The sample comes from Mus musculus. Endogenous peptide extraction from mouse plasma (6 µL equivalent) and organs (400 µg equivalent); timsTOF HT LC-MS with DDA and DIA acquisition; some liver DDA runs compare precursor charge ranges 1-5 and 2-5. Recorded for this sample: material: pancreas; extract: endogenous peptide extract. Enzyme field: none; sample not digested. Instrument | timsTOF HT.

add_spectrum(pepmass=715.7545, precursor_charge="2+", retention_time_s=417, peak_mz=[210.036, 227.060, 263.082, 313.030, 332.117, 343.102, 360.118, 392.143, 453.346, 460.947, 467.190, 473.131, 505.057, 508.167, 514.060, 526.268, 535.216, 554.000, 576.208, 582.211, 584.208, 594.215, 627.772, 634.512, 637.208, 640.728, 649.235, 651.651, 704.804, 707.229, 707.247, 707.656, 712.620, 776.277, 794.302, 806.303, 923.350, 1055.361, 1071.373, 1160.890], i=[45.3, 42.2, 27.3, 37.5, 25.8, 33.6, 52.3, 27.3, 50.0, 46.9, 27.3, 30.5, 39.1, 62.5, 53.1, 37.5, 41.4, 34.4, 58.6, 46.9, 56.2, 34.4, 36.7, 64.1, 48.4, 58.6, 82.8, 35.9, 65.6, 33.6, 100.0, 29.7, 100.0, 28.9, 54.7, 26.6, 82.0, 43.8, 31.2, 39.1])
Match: EAHEDPDEMNED
Probability: 90%
Elemental formula: C55H79N15O28S; Monoisotopic mass: 1429.4940 Da; Error: +0.3 ppm; Organism: Mus musculus; Observed mass: 1429.494 Da; Residues whose order the peaks leave open: E1-E4, P6-D7, M9-E11
Assigned peaks: [(508.167, "y4+"), (637.208, "y5+"), (467.190, "b4+"), (582.211, "b5+"), (794.302, "b7+"), (923.350, "b8+"), (649.235, "b11++"), (776.277, "b7-H2O+"), (576.208, "b10-NH3++"), (640.728, "b11-NH3++"), (707.247, "parent-NH3++")]